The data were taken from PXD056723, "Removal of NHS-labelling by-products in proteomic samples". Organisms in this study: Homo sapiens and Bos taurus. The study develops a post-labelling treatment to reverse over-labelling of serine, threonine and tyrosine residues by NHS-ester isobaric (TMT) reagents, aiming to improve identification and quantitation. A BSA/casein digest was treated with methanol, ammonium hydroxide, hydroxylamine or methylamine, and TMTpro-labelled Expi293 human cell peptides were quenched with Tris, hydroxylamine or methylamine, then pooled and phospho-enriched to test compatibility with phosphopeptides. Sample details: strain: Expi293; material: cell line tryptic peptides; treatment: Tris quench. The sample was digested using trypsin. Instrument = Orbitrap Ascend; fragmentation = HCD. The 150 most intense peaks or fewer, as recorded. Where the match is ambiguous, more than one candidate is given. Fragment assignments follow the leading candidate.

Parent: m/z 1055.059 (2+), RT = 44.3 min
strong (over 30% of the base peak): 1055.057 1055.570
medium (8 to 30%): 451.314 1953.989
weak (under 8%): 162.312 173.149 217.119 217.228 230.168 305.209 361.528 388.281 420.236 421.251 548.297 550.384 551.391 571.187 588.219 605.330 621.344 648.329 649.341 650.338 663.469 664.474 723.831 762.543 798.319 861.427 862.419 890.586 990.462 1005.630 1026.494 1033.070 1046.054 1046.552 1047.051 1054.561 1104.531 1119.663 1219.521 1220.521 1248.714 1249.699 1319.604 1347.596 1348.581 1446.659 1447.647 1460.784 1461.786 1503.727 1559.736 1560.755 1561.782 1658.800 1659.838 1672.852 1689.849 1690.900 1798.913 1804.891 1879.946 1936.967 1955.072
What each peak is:
451.314: y1 +K[+304.2071]
550.384: y2 +V
663.469: y3 +I
762.543: y4 +V
890.586: y5 +Q
1005.630: y6 +D
1119.663: y7 +N
1248.714: y8 +E
1460.784: y10 +PD
420.236: b1 +[+304.2071]-D
548.297: b2 +Q
649.341: b3 +T
861.427: b5 +PD
990.462: b6 +E
1104.531: b7 +N
1219.521: b8 +D
1347.596: b9 +Q
1446.659: b10 +V
1559.736: b11 +I
1658.800: b12 +V
1672.852: y12-NH3
621.344: a3
1319.604: a9
1046.054: parent-H2O++
1046.552: parent-NH3++
1055.057: parent++
551.391: y2 isotope
664.474: y3 isotope
1047.051: parent-NH3++ isotope
1220.521: b8 isotope
1461.786: y10 isotope
Top candidate: [+304.2071]-DQTPDENDQVIVK[+304.2071]
Estimated probability: 0.99
Calculated monoisotopic mass: 2108.1247 Da
Measured neutral mass: 2108.103 Da
Residues whose order the peaks leave open: P4-D5